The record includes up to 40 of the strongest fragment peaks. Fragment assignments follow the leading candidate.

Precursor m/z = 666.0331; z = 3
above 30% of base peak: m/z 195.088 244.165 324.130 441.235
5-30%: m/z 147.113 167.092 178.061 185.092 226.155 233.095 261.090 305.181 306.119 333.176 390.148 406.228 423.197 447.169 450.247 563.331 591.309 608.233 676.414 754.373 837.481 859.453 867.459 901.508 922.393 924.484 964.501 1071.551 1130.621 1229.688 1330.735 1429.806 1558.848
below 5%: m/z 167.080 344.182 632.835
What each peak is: 147.113 = y_1, 167.092 = a_2, 195.088 = b_2, 226.155 = y_2-H2O, 244.165 = y_2, 306.119 = b_3-H2O, 324.130 = b_3, 423.197 = b_4, 632.835 = b_12 2+, 901.508 = y_16 2+
Candidate peptides:
1. GHEVTVLRPSTSIFLDPK	0.90
Calculated monoisotopic mass: 1995.0789 Da
Intensity explained: 42%
From protein: UDP-glucuronosyltransferase (Ugt2b36, Q3UEP4)
Position in protein: 50-67
Order taken from the database: G1-H2, T5-S12, I13-D16
Probable co-eluting peptide: EMFGLYGQTTGK, 2+, precursor 666.32. Ions: 261.090 = b_2, 305.181 = y_3, 406.228 = y_4, 591.309 = y_6, 754.373 = y_7, 867.459 = y_8, 924.484 = y_9, 1071.551 = y_10

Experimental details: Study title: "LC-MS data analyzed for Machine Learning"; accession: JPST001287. Organism of origin: Mus musculus. Recorded for this sample: strain: C57BL/6; material: liver; health: healthy adult male; extract: tryptic and Lys-C peptides. The enzyme used for digestion was trypsin. Data were collected on Q Exactive.